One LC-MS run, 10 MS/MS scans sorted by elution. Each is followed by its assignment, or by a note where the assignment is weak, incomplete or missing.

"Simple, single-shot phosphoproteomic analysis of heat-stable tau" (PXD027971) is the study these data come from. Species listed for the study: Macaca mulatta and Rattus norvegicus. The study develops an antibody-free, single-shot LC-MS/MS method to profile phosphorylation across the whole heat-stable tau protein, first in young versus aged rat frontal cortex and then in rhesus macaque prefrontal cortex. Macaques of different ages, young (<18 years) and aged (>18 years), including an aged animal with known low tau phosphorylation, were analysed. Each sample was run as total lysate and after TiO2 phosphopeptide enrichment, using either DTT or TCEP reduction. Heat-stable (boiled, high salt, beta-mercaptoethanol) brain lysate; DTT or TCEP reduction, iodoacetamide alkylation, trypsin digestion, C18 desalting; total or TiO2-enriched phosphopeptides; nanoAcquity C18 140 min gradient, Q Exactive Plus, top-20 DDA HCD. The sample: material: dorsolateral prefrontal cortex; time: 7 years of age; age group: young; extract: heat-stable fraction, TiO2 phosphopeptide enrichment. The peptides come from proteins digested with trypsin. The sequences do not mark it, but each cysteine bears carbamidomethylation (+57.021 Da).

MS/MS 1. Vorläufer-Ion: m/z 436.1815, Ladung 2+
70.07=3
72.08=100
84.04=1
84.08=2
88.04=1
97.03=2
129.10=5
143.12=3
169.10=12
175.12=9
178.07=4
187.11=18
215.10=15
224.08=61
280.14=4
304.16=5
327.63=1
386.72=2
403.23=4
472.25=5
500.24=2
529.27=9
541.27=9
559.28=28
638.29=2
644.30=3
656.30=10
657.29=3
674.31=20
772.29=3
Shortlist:
1. VDSS[Phospho]VER (85%)
2. VDS[Phospho]SVER (5%)
Same sequence; the site is what is uncertain.
Mods: phosphorylation on S4
Precursor error: +0.0 ppm
Share of listed intensity explained: 62%
Bonds covered: 5 of 6
Order taken from the database: S3-S4
Fragment assignments for the first candidate: y1 = 175.12 | y2 = 304.16 | y3 = 403.23 | y6 = 772.29 | b2 = 215.10 | y4-98 = 472.25 | y5-98 = 559.28 | y5-98^2 = 280.14 | y6-98 = 674.31 | a2 = 187.11 | imm. V = 72.08 | imm. E-18 = 84.04 | imm. D = 88.04

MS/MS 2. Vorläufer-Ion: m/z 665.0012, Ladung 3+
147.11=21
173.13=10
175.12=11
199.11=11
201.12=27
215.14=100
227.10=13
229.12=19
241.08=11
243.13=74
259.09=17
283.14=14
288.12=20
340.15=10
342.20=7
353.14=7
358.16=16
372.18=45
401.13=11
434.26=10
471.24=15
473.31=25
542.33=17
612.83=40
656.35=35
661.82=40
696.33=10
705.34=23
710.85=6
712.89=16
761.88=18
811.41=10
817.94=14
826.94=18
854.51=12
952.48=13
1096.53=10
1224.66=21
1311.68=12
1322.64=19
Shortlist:
1. IEEVLSPEGSPSKS[Phospho]PTKK (95%)
Mods: phosphorylation on S14
Precursor error: +0.1 ppm
Share of listed intensity explained: 89%
Bonds covered: 9 of 17
Order taken from the database: I1-E2, P7-E8, G9-S10, P11-S14, P15-K17
Fragment assignments: y1 = 147.11 | y4 = 473.31 | y8 = 952.48 | y10 = 1096.53 | y12 = 1322.64 | y12^2 = 661.82 | y13^2 = 705.34 | y14^2 = 761.88 | y15^2 = 811.41 | b2 = 243.13 | b3 = 372.18 | b4 = 471.24 | y5-98 = 542.33 | y8-98 = 854.51 | y12-98 = 1224.66 | y12-98^2 = 612.83 | y13-98 = 1311.68 | y13-98^2 = 656.35 | y13-18^2 = 696.33 | y14-98^2 = 712.89 | y16-98^2 = 826.94 | a2 = 215.14 | internal LS-28 = 173.13 | internal PT = 199.11 | internal LS = 201.12 | internal PE = 227.10 | internal EV = 229.12 | internal EE-18 = 241.08 | internal EE = 259.09 | internal EEV-18 = 340.15 | internal EVL = 342.20 | internal EEV = 358.16

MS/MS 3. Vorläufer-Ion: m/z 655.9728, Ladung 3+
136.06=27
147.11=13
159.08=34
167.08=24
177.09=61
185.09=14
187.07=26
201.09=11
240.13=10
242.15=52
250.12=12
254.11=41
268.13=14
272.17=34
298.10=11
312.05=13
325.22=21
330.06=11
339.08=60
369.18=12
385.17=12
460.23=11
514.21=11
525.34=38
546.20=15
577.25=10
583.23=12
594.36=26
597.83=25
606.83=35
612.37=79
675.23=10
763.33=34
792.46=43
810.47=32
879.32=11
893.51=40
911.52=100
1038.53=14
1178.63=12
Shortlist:
1. KPVTVSPTTPTS[Phospho]PTEGEAS (75%)
2. KPVTVSPTTPT[Phospho]SPTEGEAS (10%)
Same sequence; the site is what is uncertain.
Fragment assignments for the first candidate: y2 = 177.09 | b3 = 325.22 | b5 = 525.34 | b6 = 612.37 | b8 = 810.47 | b9 = 911.52 | y2-18 = 159.08 | b6-18 = 594.36 | b8-18 = 792.46 | b9-18 = 893.51 | b12-98 = 1178.63 | internal SP-18 = 167.08 | internal SP = 185.09 | internal EG = 187.07 | internal EA = 201.09 | internal PTEG = 385.17 | internal PTEGE = 514.21

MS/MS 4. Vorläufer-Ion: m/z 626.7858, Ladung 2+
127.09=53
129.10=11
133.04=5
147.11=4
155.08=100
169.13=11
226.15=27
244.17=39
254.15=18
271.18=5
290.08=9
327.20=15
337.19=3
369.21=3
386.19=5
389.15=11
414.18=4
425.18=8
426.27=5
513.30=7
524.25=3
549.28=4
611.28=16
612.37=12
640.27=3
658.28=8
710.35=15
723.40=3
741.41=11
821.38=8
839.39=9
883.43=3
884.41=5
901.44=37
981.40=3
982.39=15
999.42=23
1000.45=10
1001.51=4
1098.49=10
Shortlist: no reliable match

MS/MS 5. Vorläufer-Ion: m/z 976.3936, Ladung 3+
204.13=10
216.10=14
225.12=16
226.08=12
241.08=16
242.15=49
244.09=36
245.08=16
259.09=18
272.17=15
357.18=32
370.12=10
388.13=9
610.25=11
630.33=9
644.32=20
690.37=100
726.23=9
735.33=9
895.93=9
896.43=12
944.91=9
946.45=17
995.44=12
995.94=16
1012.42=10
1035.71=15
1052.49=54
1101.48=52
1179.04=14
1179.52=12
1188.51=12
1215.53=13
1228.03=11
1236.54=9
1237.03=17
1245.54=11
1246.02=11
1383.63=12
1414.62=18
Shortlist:
1. LQDS[Phospho]SDPDTGSEEEGSSRLS[Phospho]PPHSPR (40%)
2. LQDSS[Phospho]DPDTGSEEEGSSRLS[Phospho]PPHSPR (25%)
3. LQDS[Phospho]SDPDTGSEEEGS[Phospho]SRLSPPHSPR (10%)
4. LQDS[Phospho]SDPDTGSEEEGSS[Phospho]RLSPPHSPR (5%)
Same sequence; the site is what is uncertain.
Fragment assignments for the first candidate: y2 = 272.17 | y6 = 690.37 | y17^2 = 944.91 | y18^2 = 995.44 | y20^2 = 1101.48 | b2 = 242.15 | b3 = 357.18 | b6 = 726.23 | y12-98^2 = 630.33 | y13-17^2 = 735.33 | y17-98^2 = 895.93 | y18-98^2 = 946.45 | y20-98^2 = 1052.49 | b2-17 = 225.12 | internal QD-28 = 216.10 | internal EE-18 = 241.08 | internal QD = 244.09 | internal EE = 259.09 | internal EEE-18 = 370.12 | internal EEE = 388.13 | y17-98^2 M+1 = 896.43 | y18^2 M+1 = 995.94

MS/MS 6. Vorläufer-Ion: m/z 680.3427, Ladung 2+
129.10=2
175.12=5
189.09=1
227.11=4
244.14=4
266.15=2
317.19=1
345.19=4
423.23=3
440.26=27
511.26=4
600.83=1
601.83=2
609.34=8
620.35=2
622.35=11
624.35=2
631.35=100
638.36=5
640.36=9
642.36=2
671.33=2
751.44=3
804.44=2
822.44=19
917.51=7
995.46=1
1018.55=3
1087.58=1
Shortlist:
1. SRTPS[Phospho]LPTPPAR (85%)
2. SRTPSLPT[Phospho]PPAR (10%)
Same sequence; the site is what is uncertain.
Mods: phosphorylation on S5
Precursor error: +0.1 ppm
Share of listed intensity explained: 81%
Bonds covered: 5 of 11
Order taken from the database: S1-R2, P4-L6, P7-T8, P9-A11
Fragment assignments for the first candidate: y1 = 175.12 | y4 = 440.26 | y6 = 638.36 | b2 = 244.14 | b3 = 345.19 | y4-17 = 423.23 | y6-18 = 620.35 | y9-98 = 917.51 | b2-17 = 227.11 | b5-98 = 511.26 | b6-98 = 624.35 | b8-98 = 822.44 | b11-98 = 1087.58 | a3 = 317.19 | p-98^2 = 631.35 | p-18^2 = 671.33 | internal PPA = 266.15

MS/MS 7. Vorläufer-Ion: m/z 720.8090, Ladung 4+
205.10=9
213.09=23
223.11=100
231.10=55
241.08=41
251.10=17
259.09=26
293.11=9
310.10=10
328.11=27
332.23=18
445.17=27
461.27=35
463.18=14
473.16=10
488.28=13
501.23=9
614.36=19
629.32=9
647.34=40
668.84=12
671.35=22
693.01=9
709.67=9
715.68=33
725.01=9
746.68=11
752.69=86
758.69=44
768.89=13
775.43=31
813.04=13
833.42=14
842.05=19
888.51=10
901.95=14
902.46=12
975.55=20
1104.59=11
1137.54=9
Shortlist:
1. EESYES[Phospho]SGEHESLTMESLKADEGKK (50%)
2. EESYESS[Phospho]GEHESLTMESLKADEGKK (35%)
3. EES[Phospho]YESSGEHESLTMESLKADEGKK (10%)
Same sequence; the site is what is uncertain.
Fragment assignments for the first candidate: y3 = 332.23 | y4 = 461.27 | y6 = 647.34 | y7 = 775.43 | y8 = 888.51 | y9 = 975.55 | y9^2 = 488.28 | y10 = 1104.59 | y12^2 = 668.84 | y14^2 = 768.89 | y15^2 = 833.42 | y16^2 = 901.95 | b2 = 259.09 | y6-18 = 629.32 | y21-98^2 = 1137.54 | b2-18 = 241.08 | b3-18 = 328.11 | a2 = 231.10 | internal SY-28 = 223.11 | internal SY = 251.10 | internal YE = 293.11

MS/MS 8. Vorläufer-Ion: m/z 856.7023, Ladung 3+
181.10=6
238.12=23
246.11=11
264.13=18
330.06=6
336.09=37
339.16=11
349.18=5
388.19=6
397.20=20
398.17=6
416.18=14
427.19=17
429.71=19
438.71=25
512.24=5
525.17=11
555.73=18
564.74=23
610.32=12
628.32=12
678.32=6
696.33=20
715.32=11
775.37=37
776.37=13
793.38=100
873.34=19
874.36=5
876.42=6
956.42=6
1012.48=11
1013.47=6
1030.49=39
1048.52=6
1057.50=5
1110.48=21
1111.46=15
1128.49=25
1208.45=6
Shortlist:
1. SGTSTPTTPGSTAIT[Phospho]PGT[Phospho]PPSYSSR (25%)
2. SGTST[Phospho]PTTPGSTAITPGT[Phospho]PPSYSSR (20%)
3. SGTS[Phospho]TPTTPGSTAITPGT[Phospho]PPSYSSR (15%)
4. SGTSTPTT[Phospho]PGSTAITPGT[Phospho]PPSYSSR (10%)
Same sequence; the site is what is uncertain.
Fragment assignments for the first candidate: y3 = 349.18 | y4 = 512.24 | y6 = 696.33 | y7 = 793.38 | y7^2 = 397.20 | y10^2 = 564.74 | b3 = 246.11 | y6-18 = 678.32 | y7-18 = 775.37 | y7-17 = 776.37 | y7-18^2 = 388.19 | y8-98 = 876.42 | y8-98^2 = 438.71 | y10-98 = 1030.49 | y10-18^2 = 555.73 | b5-18 = 416.18 | b8-18 = 715.32 | b11-18 = 956.42 | internal T[Phospho]PG = 336.09

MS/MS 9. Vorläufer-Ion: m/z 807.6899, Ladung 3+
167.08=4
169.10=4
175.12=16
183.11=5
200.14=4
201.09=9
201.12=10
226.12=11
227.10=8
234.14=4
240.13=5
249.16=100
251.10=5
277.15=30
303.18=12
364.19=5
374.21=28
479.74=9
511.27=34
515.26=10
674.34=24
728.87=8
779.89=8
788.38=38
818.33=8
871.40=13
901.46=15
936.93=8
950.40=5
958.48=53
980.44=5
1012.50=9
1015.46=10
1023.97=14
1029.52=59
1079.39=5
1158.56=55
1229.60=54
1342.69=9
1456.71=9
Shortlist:
1. LYSSMS[Phospho]DTNLAEAGLNYHAQR (85%)
2. LYSSMSDT[Phospho]NLAEAGLNYHAQR (10%)
Same sequence; the site is what is uncertain.
Mods: phosphorylation on S6
Precursor error: +0.4 ppm
Share of listed intensity explained: 87%
Bonds covered: 15 of 20
Order taken from the database: L1-Y2, S4-T8
Fragment assignments for the first candidate: y1 = 175.12 | y2 = 303.18 | y3 = 374.21 | y4 = 511.27 | y5 = 674.34 | y6 = 788.38 | y7 = 901.46 | y8 = 958.48 | y8^2 = 479.74 | y9 = 1029.52 | y9^2 = 515.26 | y10 = 1158.56 | y11 = 1229.60 | y12 = 1342.69 | y13 = 1456.71 | y13^2 = 728.87 | b2 = 277.15 | b3 = 364.19 | y9-17 = 1012.50 | y16-98^2 = 871.40 | y17-98^2 = 936.93 | y18-98^2 = 980.44 | y19-98^2 = 1023.97 | a2 = 249.16 | internal AE = 201.09 | internal YS = 251.10

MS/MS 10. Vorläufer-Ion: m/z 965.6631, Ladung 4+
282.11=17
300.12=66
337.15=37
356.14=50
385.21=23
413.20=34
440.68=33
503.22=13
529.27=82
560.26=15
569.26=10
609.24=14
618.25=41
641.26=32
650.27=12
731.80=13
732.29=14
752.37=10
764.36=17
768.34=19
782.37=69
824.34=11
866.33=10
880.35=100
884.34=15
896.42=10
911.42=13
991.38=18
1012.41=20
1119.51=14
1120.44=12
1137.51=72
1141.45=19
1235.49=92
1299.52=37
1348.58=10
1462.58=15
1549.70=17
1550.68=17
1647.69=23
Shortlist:
1. EPQPS[Phospho]PPAQETGYSTLAQSYPSDLPEEPSS[Phospho]PQER (75%)
2. EPQPS[Phospho]PPAQETGYSTLAQSYPSDLPEEPS[Phospho]SPQER (10%)
Same sequence; the site is what is uncertain.
Fragment assignments for the first candidate: y4 = 529.27 | y7 = 880.35 | y7^2 = 440.68 | y10 = 1235.49 | y10^2 = 618.25 | y11 = 1348.58 | y14 = 1647.69 | y14^2 = 824.34 | b8 = 884.34 | b9 = 1012.41 | b10 = 1141.45 | b12 = 1299.52 | b13 = 1462.58 | y7-98 = 782.37 | y8-98 = 911.42 | y8-18 = 991.38 | y10-98 = 1137.51 | y10-98^2 = 569.26 | y10-18^2 = 609.24 | y14-98 = 1549.70 | b3-18 = 337.15 | b8-18 = 866.33 | internal PSD-18 = 282.11 | internal PSD = 300.12 | internal PEE = 356.14 | internal PSDL = 413.20